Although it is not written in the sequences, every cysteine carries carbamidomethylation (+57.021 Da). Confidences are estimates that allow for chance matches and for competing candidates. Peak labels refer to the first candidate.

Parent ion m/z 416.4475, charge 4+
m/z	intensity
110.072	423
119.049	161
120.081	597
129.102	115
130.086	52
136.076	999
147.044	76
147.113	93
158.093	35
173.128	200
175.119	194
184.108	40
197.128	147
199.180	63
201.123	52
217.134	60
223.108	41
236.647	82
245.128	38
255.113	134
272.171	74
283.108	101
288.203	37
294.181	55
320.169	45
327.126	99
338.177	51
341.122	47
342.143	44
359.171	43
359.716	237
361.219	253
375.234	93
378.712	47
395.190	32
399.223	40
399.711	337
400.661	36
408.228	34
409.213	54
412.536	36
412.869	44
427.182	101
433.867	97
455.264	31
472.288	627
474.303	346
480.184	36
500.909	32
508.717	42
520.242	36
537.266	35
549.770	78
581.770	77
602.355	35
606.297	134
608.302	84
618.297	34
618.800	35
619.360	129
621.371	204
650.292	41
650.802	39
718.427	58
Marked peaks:
110.072: H immonium
120.081: F immonium
136.076: Y immonium
158.093: y1-NH3
173.128: internal SL-CO
175.119: y1
201.123: internal SL
217.134: internal FP-CO
223.108: a2
236.647: y4²⁺
245.128: internal FP
288.203: y2
375.234: y3
378.712: y6²⁺
433.867: y11³⁺
455.264: y4-NH3
472.288: y4
549.770: y10-CH4SO²⁺
581.770: y10²⁺
618.297: y11-CH4SO²⁺
618.800: y11-CH4SO²⁺ isotope
619.360: y5
650.292: y11²⁺
Proposed peptides: {"YSLHGSM[+15.9949]DHFPSLR": "99%"}
Elemental formula: C73H107N21O22S; Calculated mass: 1661.7620 Da; Precursor mass error: -0.7 ppm; Cleavages seen: 8 of 13; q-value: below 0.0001; From protein: Tyrosine-protein kinase JAK1 (Jak1, P52332); Protein's organism: Mus musculus
Looks chimeric with: NPFLSVR [z=2] - b3 359.171, y3 361.219, y4 474.303, y5 621.371, y6 718.427

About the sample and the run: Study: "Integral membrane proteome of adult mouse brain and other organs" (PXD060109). The sample was taken from Mus musculus. Sample details: genotype: wild type; material: spleen; extract: integral membrane fraction (carbonate-extracted); time: adult. Cleaved with trypsin.